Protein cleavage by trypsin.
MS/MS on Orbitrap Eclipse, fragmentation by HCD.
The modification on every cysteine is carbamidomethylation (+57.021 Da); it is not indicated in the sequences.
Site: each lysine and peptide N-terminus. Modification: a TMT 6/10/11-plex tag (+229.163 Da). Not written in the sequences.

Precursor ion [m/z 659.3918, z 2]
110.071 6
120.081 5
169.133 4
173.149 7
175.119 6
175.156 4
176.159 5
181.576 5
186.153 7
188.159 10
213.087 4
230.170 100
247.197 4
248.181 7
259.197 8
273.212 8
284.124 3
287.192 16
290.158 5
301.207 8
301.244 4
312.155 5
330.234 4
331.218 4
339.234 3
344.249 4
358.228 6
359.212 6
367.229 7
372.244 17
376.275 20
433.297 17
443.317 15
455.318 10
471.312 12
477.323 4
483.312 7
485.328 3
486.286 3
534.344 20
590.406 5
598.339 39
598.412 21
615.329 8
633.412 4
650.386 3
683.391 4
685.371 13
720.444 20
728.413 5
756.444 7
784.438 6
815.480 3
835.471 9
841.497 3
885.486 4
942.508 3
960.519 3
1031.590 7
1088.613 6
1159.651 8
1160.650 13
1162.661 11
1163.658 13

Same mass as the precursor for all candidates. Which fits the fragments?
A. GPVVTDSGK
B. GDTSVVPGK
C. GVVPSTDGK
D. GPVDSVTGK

D, peptide GPVDSVTGK.

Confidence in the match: 99%
Assignments:
230.170 intact tag
259.197 a1
287.192 b1
312.155 int(PVD)
376.275 y1
433.297 y2
455.318 a3
483.312 b3
534.344 y3
598.339 b4
633.412 y4
650.386 p-H2O^2
685.371 b5
720.444 y5
756.444 a6
784.438 b6
835.471 y6
885.486 b7
942.508 b8
1031.590 y8
Looks chimeric with: QQEILTK, 2+, precursor 659.41. Ions: y2 477.323, b2 486.286, y3 590.406, b3 615.329, b4 728.413, b5 841.497